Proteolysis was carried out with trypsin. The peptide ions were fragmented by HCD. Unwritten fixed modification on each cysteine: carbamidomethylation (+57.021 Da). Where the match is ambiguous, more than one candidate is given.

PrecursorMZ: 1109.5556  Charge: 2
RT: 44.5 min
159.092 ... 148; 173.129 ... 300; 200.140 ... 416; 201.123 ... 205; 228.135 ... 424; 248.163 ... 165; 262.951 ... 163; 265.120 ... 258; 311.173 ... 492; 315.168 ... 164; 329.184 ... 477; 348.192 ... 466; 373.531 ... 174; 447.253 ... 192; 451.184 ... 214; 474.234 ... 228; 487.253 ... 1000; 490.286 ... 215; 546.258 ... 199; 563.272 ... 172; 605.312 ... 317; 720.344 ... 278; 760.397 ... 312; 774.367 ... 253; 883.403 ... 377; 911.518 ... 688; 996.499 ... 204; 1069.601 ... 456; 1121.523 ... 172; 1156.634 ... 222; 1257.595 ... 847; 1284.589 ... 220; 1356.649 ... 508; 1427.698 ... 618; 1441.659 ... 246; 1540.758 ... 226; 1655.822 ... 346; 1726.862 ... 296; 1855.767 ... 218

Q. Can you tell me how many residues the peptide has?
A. Residues: 19.

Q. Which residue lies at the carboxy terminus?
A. K = lysine.

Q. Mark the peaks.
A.
- y2, 248.163
- y4, 490.286
- y5, 605.312
- y6, 720.344
- y7, 883.403
- y8, 996.499
- y10, 1257.595
- y11, 1356.649
- y12, 1427.698
- y14, 1655.822
- y15, 1726.862
- b2, 228.135
- b3, 329.184
- b5, 563.272
- b3-H2O, 311.173
- b4-H2O, 474.234
- b5-NH3, 546.258
- b7-NH3, 774.367
- a2, 200.140
- int. TY, 265.120
- int. TYAD, 451.184

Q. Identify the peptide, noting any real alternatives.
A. NLTYADLAVFNLYDDIETK, 0.99

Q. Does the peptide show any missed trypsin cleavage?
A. The peptide contains none.

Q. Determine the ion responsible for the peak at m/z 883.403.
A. The signal at m/z 883.403 corresponds to y7, namely the last 7 residues (YDDIETK), charge 1+.